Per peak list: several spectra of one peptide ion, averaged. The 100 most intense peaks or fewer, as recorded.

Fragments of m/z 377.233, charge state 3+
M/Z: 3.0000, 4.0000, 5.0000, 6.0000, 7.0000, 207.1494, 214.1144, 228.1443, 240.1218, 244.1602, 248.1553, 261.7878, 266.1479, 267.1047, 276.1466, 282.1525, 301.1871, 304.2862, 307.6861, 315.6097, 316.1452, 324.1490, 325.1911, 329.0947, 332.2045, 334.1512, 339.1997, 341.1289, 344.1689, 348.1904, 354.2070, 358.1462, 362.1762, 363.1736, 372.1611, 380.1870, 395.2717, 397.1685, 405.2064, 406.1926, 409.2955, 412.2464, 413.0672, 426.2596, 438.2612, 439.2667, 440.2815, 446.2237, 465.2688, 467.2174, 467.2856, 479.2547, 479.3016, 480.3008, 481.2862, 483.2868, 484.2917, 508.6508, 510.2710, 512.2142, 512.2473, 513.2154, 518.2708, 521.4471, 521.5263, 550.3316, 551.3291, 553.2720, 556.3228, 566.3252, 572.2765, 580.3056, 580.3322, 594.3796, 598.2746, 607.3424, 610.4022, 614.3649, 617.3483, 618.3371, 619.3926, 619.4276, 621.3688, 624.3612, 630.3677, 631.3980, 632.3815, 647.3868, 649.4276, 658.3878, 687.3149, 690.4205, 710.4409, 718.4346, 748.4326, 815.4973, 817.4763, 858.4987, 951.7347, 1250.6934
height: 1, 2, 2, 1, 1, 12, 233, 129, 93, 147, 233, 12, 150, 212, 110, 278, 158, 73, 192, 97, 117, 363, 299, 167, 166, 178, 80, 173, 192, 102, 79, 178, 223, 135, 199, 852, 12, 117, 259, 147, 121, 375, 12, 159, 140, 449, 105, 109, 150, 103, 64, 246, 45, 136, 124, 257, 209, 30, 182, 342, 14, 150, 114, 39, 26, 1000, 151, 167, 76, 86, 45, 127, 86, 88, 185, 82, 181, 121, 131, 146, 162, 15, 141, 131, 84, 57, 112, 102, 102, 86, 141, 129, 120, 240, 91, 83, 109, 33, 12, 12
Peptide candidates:
  ARPPKPAPAPK | 0.99
Formula: C52H88N16O12
Calculated mass: 1128.6768 Da
Bond coverage: 6 of 10
Order not fixed by the main ion series: A1-R2, P4-K5, P8-A9, P10-K11
Identified fragments:
244.1602	y(2)
412.2464	y(4)
483.2868	y(5)
580.3322	y(6)
228.1443	b(2)
325.1911	b(3)
550.3316	b(5)
647.3868	b(6)
718.4346	b(7)
282.1525	y(6)-NH3^2+
405.2064	b(4)-NH3
630.3677	b(6)-NH3
619.3926	a(6)
690.4205	a(7)
266.1479	PAP internal
479.3016	RPPK internal
551.3291	b(5) iso1

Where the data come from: Derived from Zea mays. Fragmentation type: CID.